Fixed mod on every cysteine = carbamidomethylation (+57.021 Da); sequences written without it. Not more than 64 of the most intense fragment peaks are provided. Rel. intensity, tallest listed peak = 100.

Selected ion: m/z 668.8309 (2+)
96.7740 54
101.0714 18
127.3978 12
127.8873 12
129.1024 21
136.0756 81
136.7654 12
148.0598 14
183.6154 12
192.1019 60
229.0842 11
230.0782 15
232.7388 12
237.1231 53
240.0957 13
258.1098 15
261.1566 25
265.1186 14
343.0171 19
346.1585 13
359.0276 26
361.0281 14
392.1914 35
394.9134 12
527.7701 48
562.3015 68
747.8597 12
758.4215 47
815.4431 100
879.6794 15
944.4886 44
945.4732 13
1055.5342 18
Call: YTQEGPVGLMGGK (secure, 99%)
Mods: none | Chemical formula: C58H93N15O19S | Monoisotopic mass: 1335.6493 Da | Precursor mass error: -1.5 ppm | Explained intensity: 63% | Bonds covered: 7 of 12 | Observed mass: 1335.647 Da
Explained peaks:
96.7740 54 ?
101.0714 18 Q immonium
127.3978 12 ?
127.8873 12 ?
129.1024 21 y1-H2O
136.0756 81 Y immonium
136.7654 12 ?
148.0598 14 ?
183.6154 12 ?
192.1019 60 ?
229.0842 11 ?
230.0782 15 ?
232.7388 12 ?
237.1231 53 a2
240.0957 13 internal QE-H2O
258.1098 15 internal QE
261.1566 25 y3
265.1186 14 b2
343.0171 19 ?
346.1585 13 ?
359.0276 26 ?
361.0281 14 ?
392.1914 35 y4
394.9134 12 ?
527.7701 48 y11-H2O^2
562.3015 68 y6
747.8597 12 ?
758.4215 47 y8
815.4431 100 y9
879.6794 15 ?
944.4886 44 y10
945.4732 13 b9
1055.5342 18 ?

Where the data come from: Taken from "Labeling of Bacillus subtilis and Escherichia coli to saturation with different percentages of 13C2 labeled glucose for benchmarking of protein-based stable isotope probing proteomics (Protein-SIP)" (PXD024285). Species listed for the study: Escherichia coli and Bacillus subtilis subsp. subtilis 6051-HGW. The sample: strain: ATCC 6051; material: cells; medium: Bacillus minimal medium with glucose; treatment: glucose-2-13C labeling; dose: 0% 13C2 glucose (natural abundance). Digested with trypsin. Fragmentation: HCD; instrument: Q Exactive Plus.